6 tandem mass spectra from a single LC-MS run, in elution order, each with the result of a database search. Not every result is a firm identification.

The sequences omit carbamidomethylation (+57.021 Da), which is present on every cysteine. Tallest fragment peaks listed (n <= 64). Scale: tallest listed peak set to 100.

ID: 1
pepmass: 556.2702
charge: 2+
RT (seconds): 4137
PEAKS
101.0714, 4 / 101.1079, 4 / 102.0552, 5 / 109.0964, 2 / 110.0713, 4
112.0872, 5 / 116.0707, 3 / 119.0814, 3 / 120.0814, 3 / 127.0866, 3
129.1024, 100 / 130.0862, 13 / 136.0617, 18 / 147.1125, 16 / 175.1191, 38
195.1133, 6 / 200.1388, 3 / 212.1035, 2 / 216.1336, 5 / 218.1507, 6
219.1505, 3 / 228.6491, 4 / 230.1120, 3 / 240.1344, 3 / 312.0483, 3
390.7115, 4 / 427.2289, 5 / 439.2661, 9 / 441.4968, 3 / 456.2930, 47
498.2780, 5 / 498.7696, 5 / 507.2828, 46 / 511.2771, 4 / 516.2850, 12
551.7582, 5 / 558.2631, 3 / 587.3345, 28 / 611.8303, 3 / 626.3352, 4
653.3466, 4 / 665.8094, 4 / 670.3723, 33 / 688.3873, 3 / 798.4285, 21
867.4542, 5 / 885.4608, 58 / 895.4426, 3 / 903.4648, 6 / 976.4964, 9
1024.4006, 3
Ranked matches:
  KSQT[Phospho]MPALR	secure, 98%
Calculated monoisotopic mass: 1110.5257 Da
Measured neutral mass: 1110.526 Da
Order not fixed by the main ion series: K1-S2, Q3-T4, P6-L8
Fragment matches: 101.0714 -> imm. Q | 101.1079 -> a1 | 112.0872 -> imm. R-NH3 | 175.1191 -> y1 | 216.1336 -> b2 | 228.6491 -> y4(2+) | 427.2289 -> b4-H3PO4 | 439.2661 -> y4-NH3 | 456.2930 -> y4 | 507.2828 -> prec-H3PO4(2+) | 587.3345 -> y5 | 670.3723 -> y6-H3PO4 | 798.4285 -> y7-H3PO4 | 885.4608 -> y8-H3PO4

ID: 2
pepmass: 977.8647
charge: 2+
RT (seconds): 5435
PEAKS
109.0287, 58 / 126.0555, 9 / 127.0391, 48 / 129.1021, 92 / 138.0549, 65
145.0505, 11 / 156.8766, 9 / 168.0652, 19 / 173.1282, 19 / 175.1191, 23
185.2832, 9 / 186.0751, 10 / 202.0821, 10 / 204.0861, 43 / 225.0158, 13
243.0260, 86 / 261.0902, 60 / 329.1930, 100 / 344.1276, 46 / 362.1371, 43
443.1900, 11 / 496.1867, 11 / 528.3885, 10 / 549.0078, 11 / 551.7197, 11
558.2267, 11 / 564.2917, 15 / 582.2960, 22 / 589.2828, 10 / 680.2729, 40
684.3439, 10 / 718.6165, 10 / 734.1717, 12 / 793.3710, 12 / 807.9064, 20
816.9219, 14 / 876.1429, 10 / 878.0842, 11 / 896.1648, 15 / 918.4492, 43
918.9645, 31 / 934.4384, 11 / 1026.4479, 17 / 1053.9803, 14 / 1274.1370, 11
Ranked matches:
  METVSNAS[Phospho]SSSNPSS[Phospho]PGR	uncertain, 45%
  METVSNASS[Phospho]SSNPSS[Phospho]PGR	outside chance, 20%
  METVS[Phospho]NASSSSNPSS[Phospho]PGR	outside chance, 10%
  METVSNASSS[Phospho]SNPSS[Phospho]PGR	outside chance, 5%
Positional isomers that this scan does not fully resolve.
Measured neutral mass: 1953.715 Da
Fragment matches under the best match: 175.1191 -> y1 | 261.0902 -> b2 | 329.1930 -> y3 | 344.1276 -> b3-H2O | 362.1371 -> b3 | 443.1900 -> b4-H2O | 496.1867 -> y4 | 582.2960 -> y6-H3PO4 | 680.2729 -> y6

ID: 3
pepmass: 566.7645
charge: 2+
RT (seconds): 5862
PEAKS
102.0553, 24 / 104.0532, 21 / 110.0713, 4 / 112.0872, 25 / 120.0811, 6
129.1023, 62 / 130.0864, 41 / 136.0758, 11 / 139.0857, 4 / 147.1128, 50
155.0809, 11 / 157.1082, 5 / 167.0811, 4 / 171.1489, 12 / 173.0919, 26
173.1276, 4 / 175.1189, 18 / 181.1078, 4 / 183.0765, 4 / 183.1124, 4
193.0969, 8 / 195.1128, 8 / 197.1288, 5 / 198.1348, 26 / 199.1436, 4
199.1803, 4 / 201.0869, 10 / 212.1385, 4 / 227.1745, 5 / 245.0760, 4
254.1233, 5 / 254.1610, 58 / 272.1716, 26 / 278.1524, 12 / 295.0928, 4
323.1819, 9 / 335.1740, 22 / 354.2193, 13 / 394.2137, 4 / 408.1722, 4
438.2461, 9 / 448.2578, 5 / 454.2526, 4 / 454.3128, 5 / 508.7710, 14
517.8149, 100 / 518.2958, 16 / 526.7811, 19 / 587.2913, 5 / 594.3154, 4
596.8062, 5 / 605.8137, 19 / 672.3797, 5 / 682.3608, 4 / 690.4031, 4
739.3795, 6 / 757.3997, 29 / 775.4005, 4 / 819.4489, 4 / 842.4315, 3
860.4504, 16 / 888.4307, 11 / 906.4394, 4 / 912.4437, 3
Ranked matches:
  RPS[Phospho]YTLGMK	favoured, 75%
  RPSYT[Phospho]LGMK	outside chance, 20%
Positional isomers that this scan does not fully resolve.
Measured neutral mass: 1131.514 Da
Fragment matches under the best match: 104.0532 -> imm. M | 112.0872 -> imm. R-NH3 | 129.1023 -> y1-H2O | 130.0864 -> y1-NH3 | 136.0758 -> imm. Y | 147.1128 -> y1 | 254.1610 -> b2 | 278.1524 -> y2 | 323.1819 -> b3-H3PO4 | 335.1740 -> y3 | 448.2578 -> y4 | 587.2913 -> b5-H3PO4 | 757.3997 -> b7-H3PO4 | 888.4307 -> b8-H3PO4

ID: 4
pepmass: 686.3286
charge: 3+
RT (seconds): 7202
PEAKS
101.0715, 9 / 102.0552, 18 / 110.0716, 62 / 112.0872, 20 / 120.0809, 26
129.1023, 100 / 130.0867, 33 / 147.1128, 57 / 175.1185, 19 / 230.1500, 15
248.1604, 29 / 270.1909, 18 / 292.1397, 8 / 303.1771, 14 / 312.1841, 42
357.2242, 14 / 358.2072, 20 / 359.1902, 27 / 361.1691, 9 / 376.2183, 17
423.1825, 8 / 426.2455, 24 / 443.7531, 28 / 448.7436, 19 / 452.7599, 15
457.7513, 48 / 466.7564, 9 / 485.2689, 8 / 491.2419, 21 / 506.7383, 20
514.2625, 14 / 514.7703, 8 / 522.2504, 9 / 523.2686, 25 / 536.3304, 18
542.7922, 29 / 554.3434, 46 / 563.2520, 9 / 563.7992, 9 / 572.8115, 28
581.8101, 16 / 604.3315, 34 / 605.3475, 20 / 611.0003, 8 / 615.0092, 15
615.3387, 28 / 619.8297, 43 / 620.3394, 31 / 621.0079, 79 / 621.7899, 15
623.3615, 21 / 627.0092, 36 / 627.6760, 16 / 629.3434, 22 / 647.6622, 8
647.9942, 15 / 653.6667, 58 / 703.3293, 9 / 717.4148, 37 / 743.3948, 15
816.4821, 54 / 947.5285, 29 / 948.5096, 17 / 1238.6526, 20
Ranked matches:
  RISS[Phospho]KS[Phospho]PGHMVILDQTK	probable, 95%
Calculated monoisotopic mass: 2055.9578 Da
Measured neutral mass: 2055.964 Da
Order not fixed by the main ion series: R1-I2, S4-K5, P7-G8
Fragment matches: 101.0715 -> imm. Q | 110.0716 -> imm. H | 112.0872 -> imm. R-NH3 | 129.1023 -> y1-H2O | 130.0867 -> y1-NH3 | 147.1128 -> y1 | 230.1500 -> y2-H2O | 248.1604 -> y2 | 270.1909 -> b2 | 292.1397 -> int(PGH) | 357.2242 -> b3 | 358.2072 -> y3-H2O | 359.1902 -> y3-NH3 | 361.1691 -> b6-H3PO4(2+) | 376.2183 -> y3 | 423.1825 -> int(PGHM) | 426.2455 -> b4-H3PO4 | 491.2419 -> y4 | 506.7383 -> b9-H3PO4(2+) | 522.2504 -> int(PGHMV) | 542.7922 -> y9(2+) | 554.3434 -> b5-H3PO4 | 604.3315 -> y5 | 619.8297 -> y11(2+) | 621.7899 -> b11-H3PO4(2+) | 653.6667 -> prec-H3PO4(3+) | 703.3293 -> y12(2+) | 717.4148 -> y6 | 816.4821 -> y7 | 947.5285 -> y8 | 1238.6526 -> y11

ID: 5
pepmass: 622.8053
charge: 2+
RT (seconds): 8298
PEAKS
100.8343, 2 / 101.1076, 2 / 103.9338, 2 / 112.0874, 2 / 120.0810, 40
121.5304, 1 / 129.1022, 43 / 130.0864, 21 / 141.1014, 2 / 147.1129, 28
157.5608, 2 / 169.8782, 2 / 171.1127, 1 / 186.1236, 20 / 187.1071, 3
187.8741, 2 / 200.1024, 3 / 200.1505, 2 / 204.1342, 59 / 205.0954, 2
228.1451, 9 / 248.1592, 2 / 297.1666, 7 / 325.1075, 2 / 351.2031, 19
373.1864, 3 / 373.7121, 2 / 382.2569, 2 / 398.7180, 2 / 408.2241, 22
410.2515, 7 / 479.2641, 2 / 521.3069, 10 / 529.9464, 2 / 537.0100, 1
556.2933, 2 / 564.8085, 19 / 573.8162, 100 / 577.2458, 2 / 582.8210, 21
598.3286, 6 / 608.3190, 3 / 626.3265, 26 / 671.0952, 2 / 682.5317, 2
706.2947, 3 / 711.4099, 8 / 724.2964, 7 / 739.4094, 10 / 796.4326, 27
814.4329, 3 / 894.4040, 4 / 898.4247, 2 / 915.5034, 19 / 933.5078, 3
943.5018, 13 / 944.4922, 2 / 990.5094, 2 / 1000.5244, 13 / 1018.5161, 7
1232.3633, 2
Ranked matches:
  RAS[Phospho]LSEIGFGK	secure, 98%
Calculated monoisotopic mass: 1243.5962 Da
Measured neutral mass: 1243.596 Da
Order not fixed by the main ion series: R1-A2, S3-E6
Fragment matches: 101.1076 -> imm. K | 112.0874 -> imm. R-NH3 | 120.0810 -> imm. F | 129.1022 -> y1-H2O | 130.0864 -> y1-NH3 | 147.1129 -> y1 | 171.1127 -> int(IG) | 186.1236 -> y2-H2O | 187.1071 -> y2-NH3 | 200.1505 -> a2 | 204.1342 -> y2 | 205.0954 -> int(GF) | 228.1451 -> b2 | 297.1666 -> b3-H3PO4 | 351.2031 -> y3 | 398.7180 -> b8-H3PO4(2+) | 408.2241 -> y4 | 410.2515 -> b4-H3PO4 | 521.3069 -> y5 | 573.8162 -> prec-H3PO4(2+) | 577.2458 -> b5-H2O | 626.3265 -> b6-H3PO4 | 706.2947 -> b6-H2O | 724.2964 -> b6 | 739.4094 -> b7-H3PO4 | 796.4326 -> b8-H3PO4 | 894.4040 -> b8 | 943.5018 -> b9-H3PO4 | 1000.5244 -> b10-H3PO4

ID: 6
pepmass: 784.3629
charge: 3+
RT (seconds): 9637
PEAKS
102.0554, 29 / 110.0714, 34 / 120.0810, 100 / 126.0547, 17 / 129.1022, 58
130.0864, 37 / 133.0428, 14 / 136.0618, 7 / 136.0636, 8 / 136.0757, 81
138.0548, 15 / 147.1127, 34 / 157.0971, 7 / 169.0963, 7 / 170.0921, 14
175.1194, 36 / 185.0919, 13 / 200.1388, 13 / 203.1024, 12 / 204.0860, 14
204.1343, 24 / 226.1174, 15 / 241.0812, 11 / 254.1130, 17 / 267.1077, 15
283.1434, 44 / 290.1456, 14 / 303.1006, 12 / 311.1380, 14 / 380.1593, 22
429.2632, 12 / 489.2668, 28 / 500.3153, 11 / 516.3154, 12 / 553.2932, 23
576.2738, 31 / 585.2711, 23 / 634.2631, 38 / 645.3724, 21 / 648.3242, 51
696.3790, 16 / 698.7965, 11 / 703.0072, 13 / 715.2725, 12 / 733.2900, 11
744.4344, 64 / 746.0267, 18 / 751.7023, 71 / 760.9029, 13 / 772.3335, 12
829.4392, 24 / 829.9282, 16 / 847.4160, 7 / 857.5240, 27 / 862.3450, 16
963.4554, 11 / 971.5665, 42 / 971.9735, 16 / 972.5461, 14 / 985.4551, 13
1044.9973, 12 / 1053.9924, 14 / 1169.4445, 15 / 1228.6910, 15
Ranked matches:
  FYS[Phospho]SEHEYSGLNIVRPSTGK	favoured, 75%
  FYSS[Phospho]EHEYSGLNIVRPSTGK	outside chance, 25%
Positional isomers that this scan does not fully resolve.
Measured neutral mass: 2350.067 Da
Fragment matches under the best match: 102.0554 -> imm. E | 110.0714 -> imm. H | 120.0810 -> imm. F | 129.1022 -> y1-H2O | 130.0864 -> y1-NH3 | 136.0757 -> imm. Y | 147.1127 -> y1 | 157.0971 -> int(PS-CO) | 185.0919 -> int(PS) | 204.1343 -> y2 | 267.1077 -> int(EH) | 283.1434 -> a2 | 311.1380 -> b2 | 380.1593 -> b3-H3PO4 | 429.2632 -> y8(2+) | 489.2668 -> y5 | 645.3724 -> y6 | 696.3790 -> y13(2+) | 698.7965 -> b12-H3PO4(2+) | 733.2900 -> b6-H3PO4 | 744.4344 -> y7 | 751.7023 -> prec-H3PO4(3+) | 760.9029 -> y14(2+) | 829.4392 -> y15(2+) | 857.5240 -> y8 | 862.3450 -> b7-H3PO4 | 971.5665 -> y9 | 971.9735 -> y18-H3PO4(2+) | 1053.9924 -> b19-H3PO4(2+) | 1169.4445 -> b10-H3PO4 | 1228.6910 -> y12

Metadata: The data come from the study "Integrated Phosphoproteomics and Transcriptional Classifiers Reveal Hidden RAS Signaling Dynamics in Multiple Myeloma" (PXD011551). The sample originates from Homo sapiens. The proteins were cleaved with trypsin. Mass spectrometer Q Exactive Plus, fragmentation HCD.